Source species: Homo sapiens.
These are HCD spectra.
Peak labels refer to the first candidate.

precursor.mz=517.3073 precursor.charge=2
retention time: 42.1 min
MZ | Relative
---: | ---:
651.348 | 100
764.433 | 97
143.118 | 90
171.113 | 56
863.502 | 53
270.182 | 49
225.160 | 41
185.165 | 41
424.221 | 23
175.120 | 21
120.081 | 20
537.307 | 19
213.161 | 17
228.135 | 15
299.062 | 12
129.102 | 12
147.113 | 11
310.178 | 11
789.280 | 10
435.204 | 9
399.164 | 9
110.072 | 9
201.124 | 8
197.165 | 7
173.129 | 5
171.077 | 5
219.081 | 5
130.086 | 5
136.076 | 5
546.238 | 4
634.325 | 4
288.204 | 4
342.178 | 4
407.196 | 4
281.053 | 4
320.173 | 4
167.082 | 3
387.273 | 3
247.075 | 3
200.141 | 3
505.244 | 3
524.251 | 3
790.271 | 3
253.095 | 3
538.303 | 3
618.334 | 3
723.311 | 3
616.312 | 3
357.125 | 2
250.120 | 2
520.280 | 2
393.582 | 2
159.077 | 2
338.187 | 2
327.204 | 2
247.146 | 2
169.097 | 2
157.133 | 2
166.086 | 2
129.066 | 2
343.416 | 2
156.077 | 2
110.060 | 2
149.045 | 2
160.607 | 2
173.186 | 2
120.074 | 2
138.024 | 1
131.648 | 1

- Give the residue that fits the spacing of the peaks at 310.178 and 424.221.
  The match is asparagine (N): gap 114.043, residue mass 114.043.

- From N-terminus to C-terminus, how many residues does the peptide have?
  The peptide is 9 residues long.

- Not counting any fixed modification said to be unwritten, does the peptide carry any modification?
  No, none to report.

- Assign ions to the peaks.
  147.113 y1 | 310.178 y2 | 424.221 y3 | 537.307 y4 | 651.348 y5 | 764.433 y6 | 863.502 y7 | 171.113 b2 | 270.182 b3 | 129.102 y1-H2O | 130.086 y1-NH3 | 407.196 y3-NH3 | 520.280 y4-NH3 | 634.325 y5-NH3 | 143.118 a2 | 185.165 int(LV-CO) | 200.141 int(IN-CO) | 213.161 int(LV) | 228.135 int(IN) | 327.204 int(VIN) | 342.178 int(NLN) | 505.244 int(NLNY) | 136.076 immonium Y

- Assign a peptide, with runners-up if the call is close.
  GLVINLNYK (99%)

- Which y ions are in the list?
  y1, y2, y3, y4, y5, y6 and y7.

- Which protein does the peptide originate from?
  Translocon-associated protein subunit alpha (SSR1, P43307), residues 170 to 178.